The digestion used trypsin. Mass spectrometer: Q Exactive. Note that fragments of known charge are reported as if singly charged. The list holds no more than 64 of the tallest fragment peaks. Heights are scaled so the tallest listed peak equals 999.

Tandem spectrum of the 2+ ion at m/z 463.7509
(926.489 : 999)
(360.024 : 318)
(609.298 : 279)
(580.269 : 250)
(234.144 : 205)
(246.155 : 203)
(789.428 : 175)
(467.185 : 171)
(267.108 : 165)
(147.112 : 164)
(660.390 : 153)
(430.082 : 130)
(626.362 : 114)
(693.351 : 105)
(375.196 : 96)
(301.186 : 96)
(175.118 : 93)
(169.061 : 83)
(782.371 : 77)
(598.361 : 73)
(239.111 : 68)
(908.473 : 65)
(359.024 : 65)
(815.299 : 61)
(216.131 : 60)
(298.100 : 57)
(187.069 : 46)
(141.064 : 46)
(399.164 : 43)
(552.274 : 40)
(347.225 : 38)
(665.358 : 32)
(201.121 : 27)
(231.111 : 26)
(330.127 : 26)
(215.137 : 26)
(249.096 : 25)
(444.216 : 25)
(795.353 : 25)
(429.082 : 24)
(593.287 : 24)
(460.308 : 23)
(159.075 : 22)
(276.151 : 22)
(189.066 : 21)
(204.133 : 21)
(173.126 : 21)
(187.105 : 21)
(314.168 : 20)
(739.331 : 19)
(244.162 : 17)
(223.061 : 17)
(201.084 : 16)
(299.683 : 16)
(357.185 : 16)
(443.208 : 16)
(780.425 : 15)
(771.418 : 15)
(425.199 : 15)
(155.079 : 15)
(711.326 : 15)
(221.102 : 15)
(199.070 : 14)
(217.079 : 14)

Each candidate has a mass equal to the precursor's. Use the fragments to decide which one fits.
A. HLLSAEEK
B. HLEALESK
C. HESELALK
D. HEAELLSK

Option D, HEAELLSK. The number of matched b and y ions is 3 for A, 4 for B, 4 for C and 10 for D.

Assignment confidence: 99%
Explained peaks: y1 147.112, y2-H2O 216.131, y2 234.144, a2 239.111, b2-H2O 249.096, b2 267.108, int. AEL 314.168, int. EAE 330.127, y3 347.225, int. EAEL 443.208, y4 460.308, b4 467.185, a5 552.274, b5 580.269, y6 660.390, a6 665.358, b6 693.351, y7-H2O 771.418, y7 789.428, prec 926.489